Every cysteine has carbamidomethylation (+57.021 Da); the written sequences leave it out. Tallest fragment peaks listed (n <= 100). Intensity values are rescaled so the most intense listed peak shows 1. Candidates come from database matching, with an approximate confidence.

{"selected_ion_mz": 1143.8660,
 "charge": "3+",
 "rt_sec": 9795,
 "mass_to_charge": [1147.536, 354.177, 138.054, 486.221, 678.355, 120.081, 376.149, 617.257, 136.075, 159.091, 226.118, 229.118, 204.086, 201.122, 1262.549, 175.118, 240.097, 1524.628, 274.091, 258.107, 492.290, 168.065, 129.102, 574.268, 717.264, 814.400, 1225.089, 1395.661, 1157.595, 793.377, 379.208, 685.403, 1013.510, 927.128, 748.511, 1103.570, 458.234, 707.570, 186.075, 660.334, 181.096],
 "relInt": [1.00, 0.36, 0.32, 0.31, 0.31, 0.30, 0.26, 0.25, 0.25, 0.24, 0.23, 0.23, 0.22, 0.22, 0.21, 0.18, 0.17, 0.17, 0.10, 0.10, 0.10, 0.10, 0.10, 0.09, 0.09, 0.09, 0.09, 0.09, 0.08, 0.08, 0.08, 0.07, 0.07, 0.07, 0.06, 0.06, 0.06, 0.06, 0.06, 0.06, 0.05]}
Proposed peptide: DIEQM[+15.9949]PQQPTYVQALFDFDPQEDGELGFR (weak, 40%); else DIEQMP[+15.9949]QQPTYVQALFDFDPQEDGELGFR (very weak, 25%); else DIEQMPQQP[+15.9949]TYVQALFDFDPQEDGELGFR (very weak, 25%)
Protein's organism: Mus musculus
Precursor neutral mass: 3428.576 Da
Peak identities (top candidate):
immonium F 120.081
immonium Y 136.075
y1 175.118
a2 201.122
internal PQ 226.118
b2 229.118
internal EQ-H2O 240.097
internal EQ 258.107
internal PQQ 354.177
y3 379.208
b4 486.221
y4 492.290
y10²⁺ 574.268
y6-H2O 660.334
y6 678.355
y7 793.377
y10 1147.536
y11 1262.549

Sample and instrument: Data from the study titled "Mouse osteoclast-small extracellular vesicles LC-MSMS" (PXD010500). The material is from Mus musculus. Sample conditions: strain: RAW264.7; material: small extracellular vesicles from maturing osteoclasts; treatment: RANKL 100 ng/mL and M-CSF 10 ng/mL; medium: alpha-MEM with 10% FBS; extract: 100,000 g pellet, tryptic digest. Protein cleavage by trypsin. These spectra were measured on Q Exactive.